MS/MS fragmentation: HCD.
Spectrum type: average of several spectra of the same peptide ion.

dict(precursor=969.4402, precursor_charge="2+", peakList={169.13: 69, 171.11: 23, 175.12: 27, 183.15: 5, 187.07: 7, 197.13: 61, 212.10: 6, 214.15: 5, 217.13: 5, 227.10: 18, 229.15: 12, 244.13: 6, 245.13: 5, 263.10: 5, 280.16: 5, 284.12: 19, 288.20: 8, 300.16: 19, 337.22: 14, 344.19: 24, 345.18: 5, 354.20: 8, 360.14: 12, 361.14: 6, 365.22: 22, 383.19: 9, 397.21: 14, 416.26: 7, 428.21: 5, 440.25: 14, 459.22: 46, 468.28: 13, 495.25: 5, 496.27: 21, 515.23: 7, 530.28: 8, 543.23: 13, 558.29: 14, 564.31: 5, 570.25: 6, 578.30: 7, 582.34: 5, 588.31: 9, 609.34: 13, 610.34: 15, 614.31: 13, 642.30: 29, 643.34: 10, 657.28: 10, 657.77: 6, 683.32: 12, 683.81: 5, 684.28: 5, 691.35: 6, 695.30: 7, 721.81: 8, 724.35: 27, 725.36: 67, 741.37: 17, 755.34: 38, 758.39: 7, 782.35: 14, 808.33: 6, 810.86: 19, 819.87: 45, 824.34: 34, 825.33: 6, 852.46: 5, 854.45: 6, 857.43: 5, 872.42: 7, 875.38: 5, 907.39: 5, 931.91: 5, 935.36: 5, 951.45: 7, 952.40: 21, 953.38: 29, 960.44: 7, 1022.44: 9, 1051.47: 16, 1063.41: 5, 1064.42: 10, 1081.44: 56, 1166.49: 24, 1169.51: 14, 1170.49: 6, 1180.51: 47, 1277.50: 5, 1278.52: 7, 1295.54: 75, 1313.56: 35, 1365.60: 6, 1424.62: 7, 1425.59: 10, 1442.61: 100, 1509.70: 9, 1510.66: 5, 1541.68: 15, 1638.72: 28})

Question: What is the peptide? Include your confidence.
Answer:
#1 LGEPVFDVQEC[Glutathione]QIR: 0.99

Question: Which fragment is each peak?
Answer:
169.13,PV-CO internal
171.11,b(2)+
175.12,y(1)+
187.07,GE internal
197.13,PV internal
227.10,EP internal
263.10,FD internal
284.12,GEP internal
288.20,y(2)+
300.16,b(3)+
383.19,GEPV internal
397.21,b(4)+
416.26,y(3)+
459.22,PVFD internal
468.28,a(5)+
496.27,b(5)+
558.29,PVFDV internal
643.34,b(6)+
721.81,y(9)++
810.86,y(11)-H2O++
819.87,y(11)++
824.34,y(4)+
825.33,y(4)+ iso1
857.43,b(8)+
875.38,y(12)-H2O++
953.38,y(5)+
960.44,precursor-H2O++
1064.42,y(6)-NH3+
1081.44,y(6)+
1180.51,y(7)+
1278.52,y(8)-NH3+
1295.54,y(8)+
1425.59,y(9)-NH3+
1442.61,y(9)+
1541.68,y(10)+
1638.72,y(11)+

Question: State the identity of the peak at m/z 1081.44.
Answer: mz=1081.44; ion=y(6)+; description=the last 6 residues (QECQIR), charge 1+

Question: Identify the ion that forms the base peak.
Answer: The peak at m/z 1442.61 is the ion y(9)+, which here means the last 9 residues (FDVQECQIR), charge 1+.

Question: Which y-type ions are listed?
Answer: y1, y2, y3, y4, y5, y6, y7, y8, y9, y10 and y11.

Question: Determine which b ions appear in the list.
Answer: b2, b3, b4, b5, b6 and b8.